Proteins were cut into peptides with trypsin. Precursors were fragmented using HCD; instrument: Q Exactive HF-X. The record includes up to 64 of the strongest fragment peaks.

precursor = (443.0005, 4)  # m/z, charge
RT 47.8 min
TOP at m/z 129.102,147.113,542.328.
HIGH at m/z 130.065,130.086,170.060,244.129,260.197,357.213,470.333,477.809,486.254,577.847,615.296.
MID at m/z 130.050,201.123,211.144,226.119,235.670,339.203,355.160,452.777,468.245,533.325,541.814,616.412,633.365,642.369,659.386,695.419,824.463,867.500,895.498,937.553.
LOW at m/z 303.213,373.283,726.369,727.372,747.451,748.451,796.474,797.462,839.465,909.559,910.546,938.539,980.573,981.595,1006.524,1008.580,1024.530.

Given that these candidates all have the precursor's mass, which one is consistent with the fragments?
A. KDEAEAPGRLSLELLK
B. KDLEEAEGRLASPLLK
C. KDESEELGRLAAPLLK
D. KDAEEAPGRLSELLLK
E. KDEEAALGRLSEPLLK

Option B: KDLEEAEGRLASPLLK. Matches among the b and y ions: 4 for A, 13 for B, 6 for C, 4 for D and 6 for E.

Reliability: 0.99
Peak labels: y1-H2O+ at 129.102, y1-NH3+ at 130.086, y1+ at 147.113, int. PL at 211.144, b2-H2O+ at 226.119, y4++ at 235.670, b2+ at 244.129, y2+ at 260.197, b3-H2O+ at 339.203, b3+ at 357.213, y3+ at 373.283, b4-H2O+ at 468.245, y4+ at 470.333, y9++ at 477.809, b4+ at 486.254, y10-H2O++ at 533.325, y10++ at 542.328, y11++ at 577.847, b5+ at 615.296, y12-H2O++ at 633.365, y12++ at 642.369